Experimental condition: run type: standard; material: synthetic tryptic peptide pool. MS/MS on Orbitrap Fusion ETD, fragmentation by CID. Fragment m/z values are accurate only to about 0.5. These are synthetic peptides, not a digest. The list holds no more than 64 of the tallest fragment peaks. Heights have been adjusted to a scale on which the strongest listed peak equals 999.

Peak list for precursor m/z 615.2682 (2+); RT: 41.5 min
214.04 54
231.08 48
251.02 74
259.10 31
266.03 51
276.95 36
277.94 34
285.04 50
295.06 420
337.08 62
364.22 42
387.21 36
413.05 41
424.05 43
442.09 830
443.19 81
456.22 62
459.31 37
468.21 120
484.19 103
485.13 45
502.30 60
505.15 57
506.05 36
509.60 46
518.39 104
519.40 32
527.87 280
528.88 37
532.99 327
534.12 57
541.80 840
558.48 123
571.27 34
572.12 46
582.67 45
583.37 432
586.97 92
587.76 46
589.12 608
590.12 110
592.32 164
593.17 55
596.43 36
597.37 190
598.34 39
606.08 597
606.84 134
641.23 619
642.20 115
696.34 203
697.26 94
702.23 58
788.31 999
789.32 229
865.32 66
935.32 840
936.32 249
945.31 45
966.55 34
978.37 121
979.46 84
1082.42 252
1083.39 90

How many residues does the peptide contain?
It contains 9 residues.

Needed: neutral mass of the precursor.
First m/z − 1.00728, then × 2: 1228.522 Da.

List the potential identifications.
* FHQDLFFM(ox)E [99%]

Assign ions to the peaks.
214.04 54 ?
231.08 48 ?
251.02 74 ?
259.10 31 ?
266.03 51 ?
276.95 36 y2-H2O
277.94 34 ?
285.04 50 b2
295.06 420 y2
337.08 62 ?
364.22 42 ?
387.21 36 ?
413.05 41 b3
424.05 43 y3-H2O
442.09 830 y3
443.19 81 y3 iso1
456.22 62 ?
459.31 37 ?
468.21 120 b7++
484.19 103 ?
485.13 45 ?
502.30 60 ?
505.15 57 ?
506.05 36 ?
509.60 46 ?
518.39 104 ?
519.40 32 ?
527.87 280 ?
528.88 37 ?
532.99 327 ?
534.12 57 ?
541.80 840 y8++ or b8++
558.48 123 ?
571.27 34 ?
572.12 46 ?
582.67 45 ?
583.37 432 ?
586.97 92 ?
587.76 46 ?
589.12 608 y4
590.12 110 y4 iso1
592.32 164 ?
593.17 55 ?
596.43 36 ?
597.37 190 ?
598.34 39 ?
606.08 597 precursor-H2O++
606.84 134 ?
641.23 619 b5
642.20 115 b5 iso1
696.34 203 ?
697.26 94 ?
702.23 58 y5
788.31 999 b6
789.32 229 b6 iso1
865.32 66 ?
935.32 840 b7
936.32 249 b7 iso1
945.31 45 y7
966.55 34 ?
978.37 121 ?
979.46 84 ?
1082.42 252 y8 or b8
1083.39 90 ?

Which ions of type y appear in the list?
y2, y3, y4, y5 and y7.

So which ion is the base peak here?
The m/z 788.31 peak is b6, meaning the first 6 residues (FHQDLF), charge 1+.